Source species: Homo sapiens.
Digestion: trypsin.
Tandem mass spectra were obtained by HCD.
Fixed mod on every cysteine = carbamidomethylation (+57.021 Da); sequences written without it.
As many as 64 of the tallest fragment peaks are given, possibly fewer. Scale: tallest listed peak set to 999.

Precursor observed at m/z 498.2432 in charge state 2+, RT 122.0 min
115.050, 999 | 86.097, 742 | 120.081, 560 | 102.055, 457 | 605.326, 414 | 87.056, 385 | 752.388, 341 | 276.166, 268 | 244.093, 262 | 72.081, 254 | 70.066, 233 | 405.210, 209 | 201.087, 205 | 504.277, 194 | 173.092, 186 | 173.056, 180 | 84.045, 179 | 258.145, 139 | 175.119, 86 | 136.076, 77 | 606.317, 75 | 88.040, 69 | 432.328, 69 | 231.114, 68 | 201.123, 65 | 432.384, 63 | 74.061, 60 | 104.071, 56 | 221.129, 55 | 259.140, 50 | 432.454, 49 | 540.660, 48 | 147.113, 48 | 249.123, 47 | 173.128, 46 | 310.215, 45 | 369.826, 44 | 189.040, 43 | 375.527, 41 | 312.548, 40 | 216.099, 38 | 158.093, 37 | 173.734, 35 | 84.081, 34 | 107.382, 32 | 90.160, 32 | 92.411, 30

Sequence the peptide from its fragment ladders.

The neutral mass of the precursor (m/z 498.2432, 2+) is 994.472 Da.

y series, reading in from the C-terminus, initial value water plus a proton (19.018):
y1 175.119: +156.101 = R
y2 276.166: +101.047 = T
y3 405.210: +129.044 = E
y4 504.277: +99.067 = V
y5 605.326: +101.049 = T
y6 752.388: +147.062 = F
Interval from the last y ion to the full peptide (MH+): 243.09 = maybe D + Q, or E + N, or G + W; order not shown

Here is the b series, read from the N-terminus and starting from a proton (1.007):
b? 115.050: +114.043 = a mass that would fit N, or G + G
b? 244.093: +129.043 = E

The steps fix [gap 114.043]EFTVETR, where a mass stands for residues that they leave open.

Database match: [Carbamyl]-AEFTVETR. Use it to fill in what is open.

114.043 = [Carbamyl]-A (calculated 114.043)
Whole peptide: calculated 994.472 Da, measured 994.472.

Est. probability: 99%
Fragment matches:
* 72.081 = imm(V)
* 74.061 = imm(T)
* 84.045 = imm(E-H2O)
* 87.056 = a1
* 102.055 = imm(E)
* 115.050 = b1
* 120.081 = imm(F)
* 158.093 = y1-NH3
* 173.128 = int. TV-CO
* 175.119 = y1
* 201.123 = int. TV
* 216.099 = a2
* 221.129 = int. FT-CO
* 231.114 = int. FT-H2O
* 244.093 = b2
* 249.123 = int. FT
* 259.140 = y2-NH3
* 276.166 = y2
* 405.210 = y3
* 504.277 = y4
* 605.326 = y5
* 752.388 = y6